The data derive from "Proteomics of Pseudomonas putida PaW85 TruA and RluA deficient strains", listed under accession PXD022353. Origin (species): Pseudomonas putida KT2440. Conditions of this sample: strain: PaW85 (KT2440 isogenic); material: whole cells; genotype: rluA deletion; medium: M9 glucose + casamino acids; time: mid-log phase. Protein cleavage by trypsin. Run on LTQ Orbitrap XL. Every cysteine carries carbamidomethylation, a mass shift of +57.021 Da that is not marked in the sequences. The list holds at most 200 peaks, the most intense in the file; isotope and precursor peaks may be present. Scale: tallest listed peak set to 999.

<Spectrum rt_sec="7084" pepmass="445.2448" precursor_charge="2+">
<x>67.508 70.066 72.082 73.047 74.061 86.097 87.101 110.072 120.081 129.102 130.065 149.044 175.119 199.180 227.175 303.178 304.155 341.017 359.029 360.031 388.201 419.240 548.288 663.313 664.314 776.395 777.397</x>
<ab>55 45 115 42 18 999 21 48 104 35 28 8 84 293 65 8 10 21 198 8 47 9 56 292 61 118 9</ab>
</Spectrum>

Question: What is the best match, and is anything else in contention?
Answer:
* ILDEMLR - good

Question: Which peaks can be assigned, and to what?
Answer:
imm. L/I 86.097
imm. L/I iso1 87.101
y1+ 175.119
a2+ 199.180
b2+ 227.175
y3+ 419.240
y4+ 548.288
y5+ 663.313
y5+ iso1 664.314
y6+ 776.395
y6+ iso1 777.397

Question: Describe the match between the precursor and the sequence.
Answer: Theory gives m/z 445.2442; the error is then +1.3 ppm.

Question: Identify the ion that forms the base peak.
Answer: At m/z 86.097 the ion is imm. L/I, which denotes the immonium ion of leucine or isoleucine.

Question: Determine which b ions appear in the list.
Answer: b2.